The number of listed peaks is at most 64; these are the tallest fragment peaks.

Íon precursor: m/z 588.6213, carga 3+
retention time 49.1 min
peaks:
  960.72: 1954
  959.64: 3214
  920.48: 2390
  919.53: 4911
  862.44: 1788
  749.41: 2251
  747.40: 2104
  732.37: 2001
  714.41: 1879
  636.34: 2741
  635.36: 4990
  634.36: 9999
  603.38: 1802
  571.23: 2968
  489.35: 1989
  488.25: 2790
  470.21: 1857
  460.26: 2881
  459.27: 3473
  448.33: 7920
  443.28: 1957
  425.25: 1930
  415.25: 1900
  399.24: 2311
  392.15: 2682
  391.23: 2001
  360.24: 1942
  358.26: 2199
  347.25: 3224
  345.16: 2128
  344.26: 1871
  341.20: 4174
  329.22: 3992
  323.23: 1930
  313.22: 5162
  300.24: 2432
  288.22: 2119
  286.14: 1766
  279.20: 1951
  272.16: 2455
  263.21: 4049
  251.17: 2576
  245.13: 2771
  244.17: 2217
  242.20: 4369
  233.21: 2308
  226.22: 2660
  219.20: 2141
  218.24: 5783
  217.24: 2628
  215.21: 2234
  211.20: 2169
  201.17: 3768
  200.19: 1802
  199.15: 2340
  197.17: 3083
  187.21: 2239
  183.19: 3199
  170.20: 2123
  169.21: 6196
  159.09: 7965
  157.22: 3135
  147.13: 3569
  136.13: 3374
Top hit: SGPVFDELGDIWTEAK, very high
Mods: none
Molecular formula: C80H118N18O27
Explained intensity: 38%
Bond coverage: 13 of 15
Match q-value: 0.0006
Protein's organism: Apis mellifera
Precursor neutral mass: 1762.842 Da
Order not fixed by the main ion series: S1-P3
What each peak is: y1 +K at 147.13, y2 +A at 218.24, y3 +E at 347.25, y4 +T at 448.33, y5 +W at 634.36, y6 +I at 747.40, y7 +D at 862.44, y8 +G at 919.53, b3 +SGP at 242.20, b4 +V at 341.20, b5 +F at 488.25, b6 +D at 603.38, b7 +E at 732.37, b4-18 at 323.23, b7-18 at 714.41, imm(W) at 159.09, y5 M+1 at 635.36, y8 M+1 at 920.48

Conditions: The material is from Apis mellifera. The study maps the cell surface proteome (surfaceome) of honey bee hemocytes to catalogue proteins that mediate immune cell interactions. Hemocytes were shaved with trypsin to release surface peptides, which were analysed by shotgun proteomics alongside transcriptomics. Experimental condition: material: hemocytes; extract: cell-surface tryptic shaving peptides. Digestion protease: trypsin. The measurements used Orbitrap Exploris 240 as the mass spectrometer and HCD for fragmentation. The fragment scans are low resolution (about ±0.5 m/z).